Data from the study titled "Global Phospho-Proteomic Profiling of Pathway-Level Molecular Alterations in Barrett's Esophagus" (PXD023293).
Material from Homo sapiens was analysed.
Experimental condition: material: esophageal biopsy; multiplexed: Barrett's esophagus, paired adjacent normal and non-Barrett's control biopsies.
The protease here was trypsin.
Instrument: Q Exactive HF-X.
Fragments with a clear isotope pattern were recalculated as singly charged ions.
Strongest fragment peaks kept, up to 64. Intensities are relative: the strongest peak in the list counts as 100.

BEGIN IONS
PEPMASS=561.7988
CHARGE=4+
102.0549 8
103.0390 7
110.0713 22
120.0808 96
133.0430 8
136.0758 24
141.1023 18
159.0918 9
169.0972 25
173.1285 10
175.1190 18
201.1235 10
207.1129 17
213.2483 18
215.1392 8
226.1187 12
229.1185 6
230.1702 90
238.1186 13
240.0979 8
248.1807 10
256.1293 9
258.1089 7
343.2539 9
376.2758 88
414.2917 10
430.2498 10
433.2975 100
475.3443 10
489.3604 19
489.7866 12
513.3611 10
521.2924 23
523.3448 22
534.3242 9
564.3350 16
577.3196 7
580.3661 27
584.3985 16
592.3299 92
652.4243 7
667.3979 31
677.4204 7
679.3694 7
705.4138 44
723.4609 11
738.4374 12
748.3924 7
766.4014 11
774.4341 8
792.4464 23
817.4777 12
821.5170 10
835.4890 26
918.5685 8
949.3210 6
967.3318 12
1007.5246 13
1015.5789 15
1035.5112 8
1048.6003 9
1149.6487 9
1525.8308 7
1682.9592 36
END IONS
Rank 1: [TMT6plex]-GFSAISC[Carbamidomethyl]TVEGAPASFGK[TMT6plex] (confidence 99%)
Modified residues: a TMT 6/10/11-plex tag on the N-terminus, carbamidomethylation on C7 and a TMT 6/10/11-plex tag on K18
Formula: C94[13C]8H160N22[15N]2O30S
Precursor error: -0.0 ppm
Explained intensity: 66%
Cleavages seen: 10 of 17
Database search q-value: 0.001
From protein: Multivesicular body subunit 12A (MVB12A, Q96EY5)
Position in protein: 27-44
Species: Homo sapiens
Interpreted peaks: y1 at 376.2758; y2 at 433.2975; y3 at 580.3661; y4 at 667.3979; y5 at 738.4374; y6 at 835.4890; b3 at 521.2924; b4 at 592.3299; b5 at 705.4138; b6 at 792.4464; y6-H2O at 817.4777; b6-H2O at 774.4341; b8-H2O at 1035.5112; a4 at 564.3350; a5 at 677.4204; int(AP-CO) at 141.1023; int(AP) at 169.0972; int(IS-CO) at 173.1285; int(IS) at 201.1235; int(GAP) at 226.1187; int(VE) at 229.1185; int(PAS-H2O) at 238.1186; int(EGA-H2O) at 240.0979; int(PAS) at 256.1293; int(EGA) at 258.1089; imm. E at 102.0549; imm. F at 120.0808; imm. C(cam) at 133.0430; whole tag at 230.1702